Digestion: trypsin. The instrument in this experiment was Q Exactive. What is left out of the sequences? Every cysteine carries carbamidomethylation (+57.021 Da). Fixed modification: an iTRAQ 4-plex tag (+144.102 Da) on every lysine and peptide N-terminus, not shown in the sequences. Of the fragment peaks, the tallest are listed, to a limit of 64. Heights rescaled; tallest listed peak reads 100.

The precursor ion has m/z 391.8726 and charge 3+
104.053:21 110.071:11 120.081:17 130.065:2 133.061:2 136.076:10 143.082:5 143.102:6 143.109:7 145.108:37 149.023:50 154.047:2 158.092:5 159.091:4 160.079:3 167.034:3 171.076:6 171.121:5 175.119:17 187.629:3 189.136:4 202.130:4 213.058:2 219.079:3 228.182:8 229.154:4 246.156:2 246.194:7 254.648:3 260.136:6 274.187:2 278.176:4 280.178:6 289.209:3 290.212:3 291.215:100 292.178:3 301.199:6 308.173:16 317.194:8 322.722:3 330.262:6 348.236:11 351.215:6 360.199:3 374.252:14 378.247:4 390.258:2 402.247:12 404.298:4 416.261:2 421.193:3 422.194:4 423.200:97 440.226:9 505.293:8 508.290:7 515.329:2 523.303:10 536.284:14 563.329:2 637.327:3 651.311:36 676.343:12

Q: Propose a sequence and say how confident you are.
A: YDIDMTK
Certainty: 90%

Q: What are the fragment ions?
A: 291.215 is y1, 423.200 is b2, 145.108 is whole tag, 651.311 is b4, 104.053 is immonium M, 308.173 is b1, 536.284 is b3, 374.252 is y2-H2O, 523.303 is y3, 136.076 is immonium Y, 505.293 is y3-H2O, 508.290 is a3, 280.178 is a1, 187.629 is y2-H2O++, 274.187 is y1-NH3

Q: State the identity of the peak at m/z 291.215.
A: It is y1 at m/z 291.215: the last residue (K), charge 1+.

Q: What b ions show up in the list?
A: b1, b2, b3 and b4.

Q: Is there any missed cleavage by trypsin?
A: None were missed.